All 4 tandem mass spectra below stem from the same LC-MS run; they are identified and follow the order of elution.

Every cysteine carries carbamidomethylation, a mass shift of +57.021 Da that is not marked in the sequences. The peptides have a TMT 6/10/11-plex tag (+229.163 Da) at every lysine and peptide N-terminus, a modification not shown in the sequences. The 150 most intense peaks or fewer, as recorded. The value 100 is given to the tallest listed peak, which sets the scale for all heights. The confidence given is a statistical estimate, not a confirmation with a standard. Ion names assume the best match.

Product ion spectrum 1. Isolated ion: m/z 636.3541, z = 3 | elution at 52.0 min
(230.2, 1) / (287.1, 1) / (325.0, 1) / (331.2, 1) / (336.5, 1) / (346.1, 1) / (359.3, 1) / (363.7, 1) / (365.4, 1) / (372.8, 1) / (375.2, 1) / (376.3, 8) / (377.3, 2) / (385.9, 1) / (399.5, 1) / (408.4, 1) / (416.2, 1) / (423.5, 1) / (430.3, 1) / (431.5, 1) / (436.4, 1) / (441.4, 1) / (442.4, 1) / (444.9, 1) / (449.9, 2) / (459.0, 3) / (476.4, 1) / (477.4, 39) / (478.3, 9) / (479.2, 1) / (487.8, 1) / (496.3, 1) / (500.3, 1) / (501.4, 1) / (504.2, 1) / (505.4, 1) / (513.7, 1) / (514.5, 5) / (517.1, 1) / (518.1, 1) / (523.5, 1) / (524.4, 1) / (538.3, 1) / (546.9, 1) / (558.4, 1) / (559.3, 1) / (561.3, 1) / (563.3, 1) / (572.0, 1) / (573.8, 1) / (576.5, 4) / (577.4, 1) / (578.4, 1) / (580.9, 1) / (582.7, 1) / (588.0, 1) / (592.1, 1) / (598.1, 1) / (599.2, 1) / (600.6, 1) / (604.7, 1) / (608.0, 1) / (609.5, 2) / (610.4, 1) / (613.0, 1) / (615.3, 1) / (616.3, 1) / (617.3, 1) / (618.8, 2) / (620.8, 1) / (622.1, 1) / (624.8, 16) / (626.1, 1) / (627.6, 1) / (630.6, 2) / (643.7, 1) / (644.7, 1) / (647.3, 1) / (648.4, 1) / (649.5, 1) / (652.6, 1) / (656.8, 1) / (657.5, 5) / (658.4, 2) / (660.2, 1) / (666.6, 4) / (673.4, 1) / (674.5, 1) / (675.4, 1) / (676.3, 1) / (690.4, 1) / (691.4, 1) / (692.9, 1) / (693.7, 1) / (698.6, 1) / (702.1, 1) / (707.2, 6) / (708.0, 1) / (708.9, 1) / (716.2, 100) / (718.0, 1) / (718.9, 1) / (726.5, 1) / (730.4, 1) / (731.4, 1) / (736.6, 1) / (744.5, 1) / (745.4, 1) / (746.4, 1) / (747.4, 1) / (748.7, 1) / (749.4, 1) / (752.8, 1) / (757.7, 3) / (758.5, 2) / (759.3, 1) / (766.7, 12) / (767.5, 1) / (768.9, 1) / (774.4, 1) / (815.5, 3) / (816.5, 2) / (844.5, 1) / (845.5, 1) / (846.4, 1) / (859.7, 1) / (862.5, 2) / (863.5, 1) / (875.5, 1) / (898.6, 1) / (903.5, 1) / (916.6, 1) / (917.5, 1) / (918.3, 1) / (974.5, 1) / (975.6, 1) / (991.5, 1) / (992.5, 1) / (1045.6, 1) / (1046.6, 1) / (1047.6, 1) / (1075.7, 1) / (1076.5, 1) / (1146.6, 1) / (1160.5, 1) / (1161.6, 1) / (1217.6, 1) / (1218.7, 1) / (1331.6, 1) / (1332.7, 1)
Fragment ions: 376.3 y_1, 477.4 y_2, 576.5 y_3, 657.5 b_4, 815.5 b_6, 459.0 b_7++, 716.2 b_12++, 766.7 b_13++, 514.5 b_8-H2O++, 707.2 b_12-H2O++, 757.7 b_13-H2O++, 630.6 precursor-H2O+++, 377.3 y_1 isotope, 478.3 y_2 isotope, 577.4 y_3 isotope, 658.4 b_4 isotope, 816.5 b_6 isotope
Best candidate: TVQVSATEDGNVTK, 99%
Modifications: only the fixed ones; Monoisotopic mass: 1906.0413 Da; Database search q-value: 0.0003; Source protein: Gasdermin-E (GSDME, O60443); Location: 190-203; Order not shown by the fragments: T1-V4, S5-A6, E8-N11

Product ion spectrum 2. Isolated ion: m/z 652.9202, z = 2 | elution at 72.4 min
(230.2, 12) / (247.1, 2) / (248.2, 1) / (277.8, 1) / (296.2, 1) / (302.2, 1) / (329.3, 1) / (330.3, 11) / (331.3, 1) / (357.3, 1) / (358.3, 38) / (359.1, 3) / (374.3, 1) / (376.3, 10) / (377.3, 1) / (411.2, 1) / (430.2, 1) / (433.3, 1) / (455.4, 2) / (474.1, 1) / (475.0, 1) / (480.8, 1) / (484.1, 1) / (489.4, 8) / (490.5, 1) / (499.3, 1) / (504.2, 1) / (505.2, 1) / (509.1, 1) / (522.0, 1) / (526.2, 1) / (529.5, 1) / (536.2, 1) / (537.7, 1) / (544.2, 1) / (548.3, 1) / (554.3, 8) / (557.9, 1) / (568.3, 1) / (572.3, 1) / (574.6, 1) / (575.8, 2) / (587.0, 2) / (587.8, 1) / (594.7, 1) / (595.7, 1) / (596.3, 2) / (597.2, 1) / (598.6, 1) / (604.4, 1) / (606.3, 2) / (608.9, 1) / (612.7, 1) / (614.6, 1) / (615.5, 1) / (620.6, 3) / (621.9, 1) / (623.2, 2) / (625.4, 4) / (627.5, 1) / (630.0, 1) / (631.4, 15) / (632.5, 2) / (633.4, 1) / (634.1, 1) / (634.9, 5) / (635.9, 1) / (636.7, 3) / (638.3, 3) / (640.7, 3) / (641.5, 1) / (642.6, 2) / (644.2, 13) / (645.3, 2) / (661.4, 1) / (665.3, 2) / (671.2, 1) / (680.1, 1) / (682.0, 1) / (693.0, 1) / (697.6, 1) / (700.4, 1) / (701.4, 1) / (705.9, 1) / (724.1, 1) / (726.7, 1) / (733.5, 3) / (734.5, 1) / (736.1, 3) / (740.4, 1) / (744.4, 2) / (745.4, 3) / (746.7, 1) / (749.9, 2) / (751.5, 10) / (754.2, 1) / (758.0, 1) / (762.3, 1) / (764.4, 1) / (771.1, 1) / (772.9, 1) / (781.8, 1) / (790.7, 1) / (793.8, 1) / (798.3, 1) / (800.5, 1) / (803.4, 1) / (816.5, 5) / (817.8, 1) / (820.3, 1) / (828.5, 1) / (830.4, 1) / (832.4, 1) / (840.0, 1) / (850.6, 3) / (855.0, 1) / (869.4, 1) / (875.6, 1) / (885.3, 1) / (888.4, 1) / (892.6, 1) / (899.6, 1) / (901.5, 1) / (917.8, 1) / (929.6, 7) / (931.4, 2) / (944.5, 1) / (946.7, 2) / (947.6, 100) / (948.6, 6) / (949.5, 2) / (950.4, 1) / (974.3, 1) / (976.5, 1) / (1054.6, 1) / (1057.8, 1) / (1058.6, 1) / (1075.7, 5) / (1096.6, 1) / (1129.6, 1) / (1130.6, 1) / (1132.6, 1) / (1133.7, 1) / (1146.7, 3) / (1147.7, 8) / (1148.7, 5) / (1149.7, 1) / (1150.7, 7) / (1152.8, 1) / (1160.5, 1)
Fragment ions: 376.3 y_1, 489.4 y_2, 751.5 y_4, 850.6 y_5, 947.6 y_6, 358.3 b_1, 554.3 b_3, 816.5 b_5, 929.6 b_6, 733.5 y_4-H2O, 330.3 a_1, 625.4 a_4, 644.2 precursor-H2O++, 359.1 b_1 isotope, 377.3 y_1 isotope, 490.5 y_2 isotope, 734.5 y_4-H2O isotope, 948.6 y_6 isotope
Best candidate: QPVVYLK, 90%
Modifications: only the fixed ones; Monoisotopic mass: 1303.8270 Da; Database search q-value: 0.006; Source protein: General transcription factor IIF subunit 2 (GTF2F2, P13984); Location: 208-214; Order not shown by the fragments: V4-Y5

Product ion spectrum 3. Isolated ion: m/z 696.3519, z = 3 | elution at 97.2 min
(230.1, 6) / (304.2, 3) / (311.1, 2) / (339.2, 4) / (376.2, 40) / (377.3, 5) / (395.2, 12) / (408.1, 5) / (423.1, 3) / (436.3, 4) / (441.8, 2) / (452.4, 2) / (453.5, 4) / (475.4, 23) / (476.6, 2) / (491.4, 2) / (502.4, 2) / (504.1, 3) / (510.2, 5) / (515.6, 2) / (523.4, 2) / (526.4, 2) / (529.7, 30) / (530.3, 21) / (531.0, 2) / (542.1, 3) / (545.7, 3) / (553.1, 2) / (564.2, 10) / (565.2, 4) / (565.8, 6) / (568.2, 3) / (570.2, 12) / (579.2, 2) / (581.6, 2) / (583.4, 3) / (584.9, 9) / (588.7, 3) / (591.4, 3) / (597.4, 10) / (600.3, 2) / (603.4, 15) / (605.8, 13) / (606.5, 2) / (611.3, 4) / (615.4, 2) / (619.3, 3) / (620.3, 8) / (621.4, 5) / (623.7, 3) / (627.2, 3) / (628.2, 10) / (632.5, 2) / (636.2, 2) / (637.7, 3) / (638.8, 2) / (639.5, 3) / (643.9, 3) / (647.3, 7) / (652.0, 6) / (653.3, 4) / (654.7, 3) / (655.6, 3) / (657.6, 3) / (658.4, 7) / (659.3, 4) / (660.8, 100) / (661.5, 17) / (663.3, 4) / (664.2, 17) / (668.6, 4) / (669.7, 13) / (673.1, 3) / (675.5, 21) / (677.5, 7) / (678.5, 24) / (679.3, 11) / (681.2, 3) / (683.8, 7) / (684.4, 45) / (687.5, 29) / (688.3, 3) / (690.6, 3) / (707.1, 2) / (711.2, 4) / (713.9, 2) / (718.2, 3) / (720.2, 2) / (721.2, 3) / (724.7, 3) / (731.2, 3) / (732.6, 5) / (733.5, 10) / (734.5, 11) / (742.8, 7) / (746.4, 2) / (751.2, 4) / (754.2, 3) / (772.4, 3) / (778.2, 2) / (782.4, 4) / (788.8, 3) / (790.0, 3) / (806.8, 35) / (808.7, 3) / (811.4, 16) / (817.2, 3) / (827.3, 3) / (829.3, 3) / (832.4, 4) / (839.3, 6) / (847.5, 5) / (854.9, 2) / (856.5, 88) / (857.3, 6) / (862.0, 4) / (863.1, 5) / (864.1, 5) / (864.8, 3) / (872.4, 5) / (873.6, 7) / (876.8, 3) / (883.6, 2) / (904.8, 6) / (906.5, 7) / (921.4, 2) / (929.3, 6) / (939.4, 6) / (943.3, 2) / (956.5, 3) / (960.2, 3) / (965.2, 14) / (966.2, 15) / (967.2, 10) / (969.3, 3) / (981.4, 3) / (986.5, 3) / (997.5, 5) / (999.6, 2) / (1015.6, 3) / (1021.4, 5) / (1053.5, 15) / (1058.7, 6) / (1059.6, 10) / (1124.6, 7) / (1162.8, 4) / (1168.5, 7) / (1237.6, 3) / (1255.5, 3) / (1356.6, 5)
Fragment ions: 376.2 y_1, 475.4 y_2, 603.4 y_3, 832.4 y_5, 684.4 y_9++, 663.3 b_3, 906.5 b_5, 1021.4 b_6, 1168.5 b_7, 584.9 b_7++, 1255.5 b_8, 628.2 b_8++, 1356.6 b_9, 806.8 b_11++, 856.5 b_12++, 675.5 y_9-H2O++, 669.7 b_9-H2O++, 377.3 y_1 isotope, 476.6 y_2 isotope
Best candidate: CCLGWDFSTQQVK, 90%
Modifications: only the fixed ones; Monoisotopic mass: 2086.0382 Da; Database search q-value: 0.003; Source protein: Xylulose kinase (XYLB, O75191); Location: 9-21; Order not shown by the fragments: C1-L3

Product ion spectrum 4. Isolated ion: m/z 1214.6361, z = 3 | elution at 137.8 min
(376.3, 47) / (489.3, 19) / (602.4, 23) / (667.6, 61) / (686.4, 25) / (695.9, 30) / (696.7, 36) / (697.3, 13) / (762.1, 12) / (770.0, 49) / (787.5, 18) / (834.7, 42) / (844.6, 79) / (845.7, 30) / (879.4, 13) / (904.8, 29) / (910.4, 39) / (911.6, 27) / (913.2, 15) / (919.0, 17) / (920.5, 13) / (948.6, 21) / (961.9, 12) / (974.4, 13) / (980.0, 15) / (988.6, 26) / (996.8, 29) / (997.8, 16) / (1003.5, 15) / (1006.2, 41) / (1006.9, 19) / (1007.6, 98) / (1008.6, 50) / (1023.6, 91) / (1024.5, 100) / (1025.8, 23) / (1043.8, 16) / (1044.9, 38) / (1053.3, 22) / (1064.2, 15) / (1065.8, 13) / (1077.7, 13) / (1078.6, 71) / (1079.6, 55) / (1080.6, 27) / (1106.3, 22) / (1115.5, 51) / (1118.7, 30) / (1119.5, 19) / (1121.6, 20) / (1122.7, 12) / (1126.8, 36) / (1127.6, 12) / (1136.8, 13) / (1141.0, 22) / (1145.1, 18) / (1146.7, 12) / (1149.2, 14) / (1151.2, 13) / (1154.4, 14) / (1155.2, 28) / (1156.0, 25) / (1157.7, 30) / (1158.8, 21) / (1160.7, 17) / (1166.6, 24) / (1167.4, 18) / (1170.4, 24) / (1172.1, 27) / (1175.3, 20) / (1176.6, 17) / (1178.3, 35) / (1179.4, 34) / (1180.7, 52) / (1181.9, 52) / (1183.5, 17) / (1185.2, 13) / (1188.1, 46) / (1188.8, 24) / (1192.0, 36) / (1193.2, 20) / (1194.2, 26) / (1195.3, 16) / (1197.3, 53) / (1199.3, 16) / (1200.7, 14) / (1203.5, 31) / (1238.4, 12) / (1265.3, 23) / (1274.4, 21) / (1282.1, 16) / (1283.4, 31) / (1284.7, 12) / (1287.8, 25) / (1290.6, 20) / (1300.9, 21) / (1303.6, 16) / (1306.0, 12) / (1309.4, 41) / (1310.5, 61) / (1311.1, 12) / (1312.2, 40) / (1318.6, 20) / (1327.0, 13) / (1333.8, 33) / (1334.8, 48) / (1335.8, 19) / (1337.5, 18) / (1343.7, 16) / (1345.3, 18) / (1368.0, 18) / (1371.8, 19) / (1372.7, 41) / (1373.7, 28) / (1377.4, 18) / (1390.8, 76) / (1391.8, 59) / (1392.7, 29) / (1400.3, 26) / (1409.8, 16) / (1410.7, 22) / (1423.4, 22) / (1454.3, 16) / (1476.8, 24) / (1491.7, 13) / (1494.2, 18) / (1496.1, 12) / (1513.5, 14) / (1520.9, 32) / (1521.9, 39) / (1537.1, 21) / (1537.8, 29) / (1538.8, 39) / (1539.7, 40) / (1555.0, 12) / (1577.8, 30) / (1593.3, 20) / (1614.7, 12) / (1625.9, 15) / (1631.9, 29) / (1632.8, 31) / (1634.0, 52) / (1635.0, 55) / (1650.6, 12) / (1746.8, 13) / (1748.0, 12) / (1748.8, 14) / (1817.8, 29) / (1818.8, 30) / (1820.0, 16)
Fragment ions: 376.3 y_1, 489.3 y_2, 602.4 y_3, 787.5 y_5, 844.6 y_6, 1007.6 y_7, 1078.6 y_8, 1333.8 y_11, 667.6 y_11++, 1390.8 y_12, 1537.8 y_13, 913.2 y_16++, 948.6 y_17++, 1006.2 y_18++, 1310.5 y_23++, 1423.4 y_25++, 1593.3 y_28++, 1650.6 y_29++, 1023.6 b_7, 1371.8 b_10, 1631.9 b_12, 1746.8 b_13, 988.6 b_16++, 1126.8 b_18++, 1155.2 b_19++, 1203.5 b_20++, 1520.9 b_27++, 1634.0 b_29++, 1309.4 b_23-H2O++, 845.7 y_6 isotope, 1008.6 y_7 isotope, 1079.6 y_8 isotope, 1391.8 y_12 isotope, 1632.8 b_12 isotope, 1748.0 b_13 isotope
Best candidate: INNPELLGQYM[+15.9949]IDAGTEFGPGTAYGNALIK, 99%
Modifications: oxidation on M11; Monoisotopic mass: 3640.8853 Da; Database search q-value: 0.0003; Source protein: Endophilin-B1 (SH3GLB1, Q9Y371); Location: 91-120; Order not shown by the fragments: N3-E5, G8-Y10, M11-I12, G15-T16, G21-T22, N26-A27

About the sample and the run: Species of origin: Homo sapiens. Conditions of this sample: fraction: 18. Enzymatic digestion was performed using trypsin. Precursors were fragmented using CID; instrument: Orbitrap Fusion Lumos. Fragments were measured at unit resolution, so match them within 0.5 m/z.